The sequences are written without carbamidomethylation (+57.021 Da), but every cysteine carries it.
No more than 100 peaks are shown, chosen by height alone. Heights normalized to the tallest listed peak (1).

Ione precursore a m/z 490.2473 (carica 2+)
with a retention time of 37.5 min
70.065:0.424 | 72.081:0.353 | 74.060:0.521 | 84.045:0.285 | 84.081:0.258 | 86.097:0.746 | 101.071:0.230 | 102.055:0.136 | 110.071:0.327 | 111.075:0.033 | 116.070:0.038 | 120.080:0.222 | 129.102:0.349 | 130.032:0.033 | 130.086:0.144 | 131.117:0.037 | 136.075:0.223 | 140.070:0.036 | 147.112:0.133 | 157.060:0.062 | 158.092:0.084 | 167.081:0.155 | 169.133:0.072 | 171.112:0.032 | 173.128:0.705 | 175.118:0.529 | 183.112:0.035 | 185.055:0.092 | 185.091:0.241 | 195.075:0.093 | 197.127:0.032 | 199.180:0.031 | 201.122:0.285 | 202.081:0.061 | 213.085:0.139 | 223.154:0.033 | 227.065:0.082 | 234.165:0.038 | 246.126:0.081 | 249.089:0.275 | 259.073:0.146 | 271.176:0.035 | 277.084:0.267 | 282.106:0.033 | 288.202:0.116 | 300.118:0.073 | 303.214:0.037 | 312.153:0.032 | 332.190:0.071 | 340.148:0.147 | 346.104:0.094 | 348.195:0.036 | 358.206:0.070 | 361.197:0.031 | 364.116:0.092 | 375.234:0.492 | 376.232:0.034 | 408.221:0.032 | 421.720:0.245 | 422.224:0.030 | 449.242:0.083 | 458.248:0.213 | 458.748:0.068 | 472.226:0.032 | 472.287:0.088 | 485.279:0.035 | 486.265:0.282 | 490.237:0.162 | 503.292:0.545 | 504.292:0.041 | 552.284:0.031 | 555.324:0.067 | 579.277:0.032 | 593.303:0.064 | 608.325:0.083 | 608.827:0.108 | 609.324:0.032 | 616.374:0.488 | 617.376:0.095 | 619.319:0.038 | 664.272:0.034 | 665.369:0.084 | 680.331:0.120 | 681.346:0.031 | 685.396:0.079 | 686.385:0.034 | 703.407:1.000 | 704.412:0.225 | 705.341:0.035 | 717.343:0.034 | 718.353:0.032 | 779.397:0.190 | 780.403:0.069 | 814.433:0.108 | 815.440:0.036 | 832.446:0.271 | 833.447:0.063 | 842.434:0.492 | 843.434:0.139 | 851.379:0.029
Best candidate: M[Oxidation]ESLQSIR
Confidence: 0.99
Elemental formula: C39H70N12O15S | Precursor error: -0.4 ppm | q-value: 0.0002 | Measured neutral mass: 978.480 Da
Fragment assignments: y_1 +R at 175.118, y_2 +I at 288.202, y_3 +S at 375.234, y_4 +Q at 503.292, y_5 +L at 616.374, y_6 +S at 703.407, y_7 +E at 832.446, b_2 +M[Oxidation]E at 277.084, b_3 +S at 364.116, y_1-NH3 at 158.092, y_2-NH3 at 271.176, y_3-NH3 at 358.206, y_4-H2O at 485.279, y_4-NH3 at 486.265, y_6-H2O at 685.396, y_6-NH3 at 686.385, y_7-H2O at 814.433, b_2-CH4SO at 213.085, b_2-H2O at 259.073, b_3-CH4SO at 300.118, b_3-H2O at 346.104, a_2 at 249.089, precursor-CH4SO 2+ at 458.248, imm(E-H2O) at 84.045, imm(L/I) at 86.097, imm(Q) at 101.071, imm(E) at 102.055, precursor-CH4SO 2+ 13C at 458.748, y_4 13C at 504.292, y_5 13C at 617.376, y_6 13C at 704.412, y_7-H2O 13C at 815.440, y_7 13C at 833.447

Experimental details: Organism of origin: Mytilus edulis. Sample details: material: digestive gland mitochondria; extract: phosphoprotein enrichment; treatment: normoxic control. Protein digestion was performed with trypsin. Spectrometer: Q Exactive.